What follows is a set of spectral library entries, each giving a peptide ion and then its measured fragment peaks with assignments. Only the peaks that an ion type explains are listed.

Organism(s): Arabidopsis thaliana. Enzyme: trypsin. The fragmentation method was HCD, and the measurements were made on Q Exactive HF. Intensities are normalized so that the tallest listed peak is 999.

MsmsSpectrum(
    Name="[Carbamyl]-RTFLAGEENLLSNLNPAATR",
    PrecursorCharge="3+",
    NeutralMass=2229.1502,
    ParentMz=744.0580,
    MZ=[943.497,1061.503,515.294,629.338,1056.577,947.460,818.416,632.352,856.465,742.421,1044.475,1174.587,1146.597,561.315,587.797,926.466,175.119,689.373,187.072,347.204,498.271,612.312,1033.508,1039.564,200.114,228.134,226.082,930.429,202.082,244.093,1157.555,919.460,200.139,790.421,615.323],
    rel=[999,692,643,474,418,368,359,300,269,262,231,197,194,182,172,154,148,142,97,96,93,92,90,89,86,86,84,78,76,71,69,66,66,63,61],
    assignment=["y9","b9","y5","y6","y10","b8","b7","b5","y8","y7","b9-NH3","b10","a10","b4","b10 2+","y9-NH3","y1","b6","internal GE","y3","y5-NH3","y6-NH3","a9","y10-NH3","b1","internal NL","internal EN-H2O","b8-NH3","internal SN","internal EN","b10-NH3","a8","internal NL-CO","a7","b5-NH3"]
)
Assignment confidence: very likely

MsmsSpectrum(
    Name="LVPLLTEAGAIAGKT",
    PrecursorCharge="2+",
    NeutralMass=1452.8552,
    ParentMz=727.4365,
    MZ=[185.165,213.160,1031.574,918.492,324.229,376.219,688.399,617.364,305.182,257.160,817.444,1241.705,248.161,1144.667,329.145],
    rel=[999,528,506,423,388,318,226,210,206,187,186,139,134,132,115],
    assignment=["a2","b2","y11","y10","internal PLL","y4","y8","y7","y3","internal AGK","y9","y13","y2","y12","internal EAGA"]
)
Assignment confidence: near certain

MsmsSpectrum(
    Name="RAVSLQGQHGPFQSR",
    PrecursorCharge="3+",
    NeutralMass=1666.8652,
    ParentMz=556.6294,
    MZ=[691.355,840.469,634.327,812.477,527.331,712.409,828.411,414.248,414.714,195.087,120.081,187.107,167.094,175.119,390.211,695.380,499.337,1013.508,823.439],
    rel=[999,589,487,457,262,254,126,114,100,73,69,64,62,57,57,56,55,55,54],
    assignment=["y6","b8","y5","a8","b5","b7","y7","b4","y7 2+","internal HG","imm(F)","internal VS","internal HG-CO","y1","y3","b7-NH3","a5","y9","b8-NH3"]
)
Assignment confidence: near certain